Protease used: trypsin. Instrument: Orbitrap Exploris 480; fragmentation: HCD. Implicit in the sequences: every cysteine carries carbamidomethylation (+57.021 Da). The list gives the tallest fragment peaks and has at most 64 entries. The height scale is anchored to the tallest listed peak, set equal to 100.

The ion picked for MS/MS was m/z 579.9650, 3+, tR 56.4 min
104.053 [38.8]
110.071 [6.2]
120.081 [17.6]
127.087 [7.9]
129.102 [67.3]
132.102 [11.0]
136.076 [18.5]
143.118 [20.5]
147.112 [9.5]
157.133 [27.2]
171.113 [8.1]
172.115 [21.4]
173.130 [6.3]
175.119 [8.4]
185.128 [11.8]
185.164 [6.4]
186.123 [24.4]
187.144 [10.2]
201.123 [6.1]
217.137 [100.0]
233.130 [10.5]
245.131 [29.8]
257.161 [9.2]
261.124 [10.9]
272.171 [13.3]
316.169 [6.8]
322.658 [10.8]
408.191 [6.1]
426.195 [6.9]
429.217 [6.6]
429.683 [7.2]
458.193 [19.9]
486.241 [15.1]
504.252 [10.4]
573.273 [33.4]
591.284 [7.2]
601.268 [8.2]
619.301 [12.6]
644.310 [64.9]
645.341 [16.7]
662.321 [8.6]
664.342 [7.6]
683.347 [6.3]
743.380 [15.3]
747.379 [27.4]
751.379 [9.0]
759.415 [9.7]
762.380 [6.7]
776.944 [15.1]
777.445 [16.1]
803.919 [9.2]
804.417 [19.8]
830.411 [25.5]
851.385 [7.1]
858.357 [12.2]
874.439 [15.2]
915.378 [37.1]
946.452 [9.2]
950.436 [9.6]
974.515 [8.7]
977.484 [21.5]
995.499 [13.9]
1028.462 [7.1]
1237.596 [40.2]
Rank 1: none found